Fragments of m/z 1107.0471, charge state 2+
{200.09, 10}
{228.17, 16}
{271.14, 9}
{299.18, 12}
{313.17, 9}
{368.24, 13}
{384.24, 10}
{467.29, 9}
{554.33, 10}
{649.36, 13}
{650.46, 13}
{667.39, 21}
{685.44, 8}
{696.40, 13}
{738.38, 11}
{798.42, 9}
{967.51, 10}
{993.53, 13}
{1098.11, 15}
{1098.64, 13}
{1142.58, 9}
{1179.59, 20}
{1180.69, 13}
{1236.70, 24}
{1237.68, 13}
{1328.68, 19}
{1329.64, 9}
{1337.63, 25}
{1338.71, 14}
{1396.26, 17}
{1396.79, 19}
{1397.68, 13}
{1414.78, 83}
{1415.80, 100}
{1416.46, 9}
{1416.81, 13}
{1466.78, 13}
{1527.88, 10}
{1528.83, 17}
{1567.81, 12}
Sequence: VNGVEFTETGPDTGIFM[Oxidation]GVVK 90%
Mods: oxidation on M17
Precursor error: +3.4 ppm
Cleavages seen: 8 of 20
From protein: Secreted periplasmic Zn-dependent protease (Nmar_1638, A9A1L9)
Location: 124-144
Ion assignments:
{200.09, 10} [?]
{228.17, 16} [y2-H2O+]
{271.14, 9} [b3+]
{299.18, 12} [?]
{313.17, 9} [?]
{368.24, 13} [?]
{384.24, 10} [y4-H2O+]
{467.29, 9} [?]
{554.33, 10} [?]
{649.36, 13} [?]
{650.46, 13} [?]
{667.39, 21} [?]
{685.44, 8} [?]
{696.40, 13} [y6+]
{738.38, 11} [?]
{798.42, 9} [?]
{967.51, 10} [y9+]
{993.53, 13} [?]
{1098.11, 15} [parent-H2O++]
{1098.64, 13} [?]
{1142.58, 9} [?]
{1179.59, 20} [y11+]
{1180.69, 13} [y11+ M+1]
{1236.70, 24} [y12+]
{1237.68, 13} [y12+ M+1]
{1328.68, 19} [?]
{1329.64, 9} [?]
{1337.63, 25} [y13+]
{1338.71, 14} [y13+ M+1]
{1396.26, 17} [?]
{1396.79, 19} [?]
{1397.68, 13} [?]
{1414.78, 83} [?]
{1415.80, 100} [?]
{1416.46, 9} [?]
{1416.81, 13} [?]
{1466.78, 13} [y14+]
{1527.88, 10} [?]
{1528.83, 17} [?]
{1567.81, 12} [y15+]

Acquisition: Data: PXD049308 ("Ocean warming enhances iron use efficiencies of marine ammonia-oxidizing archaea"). This one is from Nitrosopumilus maritimus SCM1. Conditions of this sample: strain: SCM1; material: whole cells; medium: trace metal clean medium with 1 mM ammonia. Enzymatic digestion was performed using trypsin. Tandem mass spectra were obtained on Orbitrap Fusion. Expect fragment mass errors of up to 0.5 m/z.